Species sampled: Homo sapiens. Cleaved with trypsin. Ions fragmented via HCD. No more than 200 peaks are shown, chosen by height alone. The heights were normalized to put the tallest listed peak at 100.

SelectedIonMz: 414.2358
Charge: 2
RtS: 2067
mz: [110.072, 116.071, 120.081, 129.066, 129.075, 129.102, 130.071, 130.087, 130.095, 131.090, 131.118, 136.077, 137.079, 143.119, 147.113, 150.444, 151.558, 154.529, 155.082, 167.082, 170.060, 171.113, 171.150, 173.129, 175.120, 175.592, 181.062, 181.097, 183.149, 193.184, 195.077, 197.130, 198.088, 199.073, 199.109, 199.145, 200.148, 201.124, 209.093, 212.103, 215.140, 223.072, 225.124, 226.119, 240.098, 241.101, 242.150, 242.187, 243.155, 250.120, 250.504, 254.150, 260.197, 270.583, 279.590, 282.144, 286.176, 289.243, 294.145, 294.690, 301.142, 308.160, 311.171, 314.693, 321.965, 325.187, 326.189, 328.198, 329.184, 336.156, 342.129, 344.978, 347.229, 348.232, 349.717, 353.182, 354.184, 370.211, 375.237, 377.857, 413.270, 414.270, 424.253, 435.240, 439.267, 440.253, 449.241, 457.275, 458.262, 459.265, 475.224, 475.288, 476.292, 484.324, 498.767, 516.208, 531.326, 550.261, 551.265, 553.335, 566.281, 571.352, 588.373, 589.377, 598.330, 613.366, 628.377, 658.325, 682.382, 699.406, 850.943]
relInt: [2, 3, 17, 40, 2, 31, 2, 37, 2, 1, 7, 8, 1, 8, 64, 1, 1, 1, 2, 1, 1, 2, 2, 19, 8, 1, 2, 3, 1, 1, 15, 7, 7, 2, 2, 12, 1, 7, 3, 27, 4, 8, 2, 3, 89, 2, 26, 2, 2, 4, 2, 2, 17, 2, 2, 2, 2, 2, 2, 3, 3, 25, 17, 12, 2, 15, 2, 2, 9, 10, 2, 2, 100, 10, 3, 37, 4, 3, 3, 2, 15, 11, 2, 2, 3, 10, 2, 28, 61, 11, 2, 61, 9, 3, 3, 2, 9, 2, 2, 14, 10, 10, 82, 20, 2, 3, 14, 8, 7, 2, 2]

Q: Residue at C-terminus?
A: The residue is lysine (K).

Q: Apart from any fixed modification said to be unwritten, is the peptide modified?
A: Yes, cyclisation to pyroglutamate on the N-terminus.

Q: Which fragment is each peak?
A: 147.113 y1 | 260.197 y2 | 347.229 y3 | 475.288 y4 | 588.373 y5 | 294.690 y5 2+ | 240.098 b2 | 353.182 b3 | 129.102 y1-H2O | 130.087 y1-NH3 | 242.187 y2-H2O | 457.275 y4-H2O | 458.262 y4-NH3 | 286.176 y5-NH3 2+ | 699.406 y6-NH3 | 349.717 y6-H2O 2+ | 223.072 b2-NH3 | 336.156 b3-NH3 | 550.261 b5-H2O | 212.103 a2 | 325.187 a3 | 173.129 internal SI-CO | 201.124 internal SI | 242.150 internal QL | 311.171 internal LQS-H2O | 329.184 internal LQS | 370.211 internal QLQ | 131.090 y1-NH3 isotope | 241.101 b2 isotope | 243.155 internal QL isotope | 326.189 a3 isotope | 348.232 y3 isotope | 354.184 b3 isotope | 459.265 y4-NH3 isotope | 476.292 y4 isotope | 589.377 y5 isotope

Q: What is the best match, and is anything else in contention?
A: [-17.0265]-QQLQSIK
Certainty: firm
Close rivals: -

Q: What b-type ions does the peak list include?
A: b2 and b3.